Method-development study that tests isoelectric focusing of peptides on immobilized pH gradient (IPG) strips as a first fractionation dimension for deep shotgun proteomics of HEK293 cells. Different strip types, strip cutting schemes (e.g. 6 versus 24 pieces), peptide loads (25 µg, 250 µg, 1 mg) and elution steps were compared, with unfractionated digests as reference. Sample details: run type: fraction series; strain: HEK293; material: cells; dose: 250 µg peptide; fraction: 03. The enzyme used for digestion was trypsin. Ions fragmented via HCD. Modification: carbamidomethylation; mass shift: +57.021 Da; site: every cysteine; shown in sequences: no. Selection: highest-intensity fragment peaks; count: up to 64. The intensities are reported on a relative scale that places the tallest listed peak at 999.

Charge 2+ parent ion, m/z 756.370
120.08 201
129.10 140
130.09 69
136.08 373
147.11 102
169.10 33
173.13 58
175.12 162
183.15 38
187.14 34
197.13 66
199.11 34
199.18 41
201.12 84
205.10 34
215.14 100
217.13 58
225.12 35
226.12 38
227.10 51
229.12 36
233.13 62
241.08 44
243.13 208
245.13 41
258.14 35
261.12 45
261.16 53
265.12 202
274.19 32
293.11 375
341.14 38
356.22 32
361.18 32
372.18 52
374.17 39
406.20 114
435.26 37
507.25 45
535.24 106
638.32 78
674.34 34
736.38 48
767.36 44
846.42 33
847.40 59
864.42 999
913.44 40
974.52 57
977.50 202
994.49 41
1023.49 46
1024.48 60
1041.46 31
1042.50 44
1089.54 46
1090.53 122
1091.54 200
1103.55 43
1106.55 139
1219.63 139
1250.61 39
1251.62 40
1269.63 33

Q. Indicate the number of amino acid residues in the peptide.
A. Peptide length = 12 residues.

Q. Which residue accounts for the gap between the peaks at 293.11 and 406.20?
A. Peak-to-peak difference 113.09; matches leucine or isoleucine (L/I), residue mass 113.08.

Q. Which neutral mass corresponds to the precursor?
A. Multiplying (m/z − 1.00728) by 2 gives a neutral mass of 1510.725 Da.

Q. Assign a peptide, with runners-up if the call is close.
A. YQ[Deamidated]LEIPENFTTR 0.99

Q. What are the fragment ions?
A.
120.08	immonium F
136.08	immonium Y
175.12	y1
199.11	int. PE-CO
215.14	int. Q[Deamidated]L-CO
227.10	int. PE
243.13	int. Q[Deamidated]L
265.12	a2
293.11	b2
341.14	int. PEN
356.22	int. LEI
372.18	int. Q[Deamidated]LE
406.20	b3
507.25	a4
535.24	b4
638.32	y5
767.36	y6
864.42	y7
977.50	y8
1106.55	y9
1219.63	y10

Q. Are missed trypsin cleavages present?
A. Zero missed sites.

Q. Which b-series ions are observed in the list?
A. b2, b3 and b4.